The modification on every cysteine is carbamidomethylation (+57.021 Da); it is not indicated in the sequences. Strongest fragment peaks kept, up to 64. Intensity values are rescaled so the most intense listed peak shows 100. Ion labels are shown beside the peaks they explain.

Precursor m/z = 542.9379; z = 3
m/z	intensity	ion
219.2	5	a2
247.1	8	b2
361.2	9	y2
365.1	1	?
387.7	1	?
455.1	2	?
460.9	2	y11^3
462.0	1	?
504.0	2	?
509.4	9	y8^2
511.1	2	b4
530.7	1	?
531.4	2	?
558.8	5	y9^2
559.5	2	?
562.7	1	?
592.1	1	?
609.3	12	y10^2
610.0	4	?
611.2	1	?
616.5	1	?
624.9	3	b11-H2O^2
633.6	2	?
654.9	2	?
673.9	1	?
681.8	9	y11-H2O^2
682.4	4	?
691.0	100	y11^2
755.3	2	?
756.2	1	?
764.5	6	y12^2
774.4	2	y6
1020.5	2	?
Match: VFYTVDKPSNDWR, probability 99%
Modifications: none | Formula: C75H107N19O22 | Monoisotopic mass: 1625.7838 Da | Precursor error: +5.0 ppm | Bonds covered: 7 of 12 | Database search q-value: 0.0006 | Protein's organism: Oryza sativa | Observed mass: 1625.792 Da

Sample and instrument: The origin of the sample is Oryza sativa. Experimental condition: material: undifferentiated cultured cells; extract: tryptic digest; fraction: IEF fraction 4. The digest was prepared with trypsin. For these measurements the instrument was LTQ Orbitrap. Fragment tolerance: 0.5 m/z.